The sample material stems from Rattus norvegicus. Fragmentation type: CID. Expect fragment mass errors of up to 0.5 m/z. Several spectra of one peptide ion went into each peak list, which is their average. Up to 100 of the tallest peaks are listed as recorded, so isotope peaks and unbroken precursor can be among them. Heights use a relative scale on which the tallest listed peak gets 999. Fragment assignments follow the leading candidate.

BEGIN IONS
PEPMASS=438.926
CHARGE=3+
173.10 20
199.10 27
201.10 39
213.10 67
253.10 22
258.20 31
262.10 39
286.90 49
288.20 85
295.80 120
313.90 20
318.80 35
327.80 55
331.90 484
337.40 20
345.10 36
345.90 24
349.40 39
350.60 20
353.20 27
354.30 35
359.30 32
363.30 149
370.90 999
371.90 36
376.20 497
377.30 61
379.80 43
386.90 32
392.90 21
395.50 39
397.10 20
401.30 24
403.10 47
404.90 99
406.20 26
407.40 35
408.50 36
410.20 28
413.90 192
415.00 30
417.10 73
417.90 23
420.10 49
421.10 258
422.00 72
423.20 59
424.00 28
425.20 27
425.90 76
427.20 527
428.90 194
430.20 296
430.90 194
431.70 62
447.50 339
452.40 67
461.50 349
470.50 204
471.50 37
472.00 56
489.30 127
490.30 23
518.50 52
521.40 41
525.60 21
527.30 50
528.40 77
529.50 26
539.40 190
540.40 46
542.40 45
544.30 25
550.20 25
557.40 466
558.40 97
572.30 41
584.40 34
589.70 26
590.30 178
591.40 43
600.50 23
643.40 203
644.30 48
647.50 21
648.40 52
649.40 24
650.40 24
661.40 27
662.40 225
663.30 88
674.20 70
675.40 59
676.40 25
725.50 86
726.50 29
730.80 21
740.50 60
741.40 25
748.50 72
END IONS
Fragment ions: 376.20 y3 | 489.30 y4 | 590.30 y5 | 295.80 y5++ | 201.10 b2 | 725.50 b8 | 363.30 b8++ | 413.90 b9++ | 470.50 b10++ | 404.90 b9-H2O++ | 461.50 b10-H2O++ | 173.10 a2 | 377.30 y3 M+1 | 490.30 y4 M+1 | 591.40 y5 M+1 | 726.50 b8 M+1
Interpretation: EAGLLAAVTLTQK
Reliability: good, 95%
Calculated monoisotopic mass: 1313.7555 Da
Intensity explained: 23%
Cleavages seen: 4 of 12
Protein: WD repeat-containing protein 81 (Wdr81, D4A929)
Stretches of unproven order: E1-A2, G3-V8, T11-K13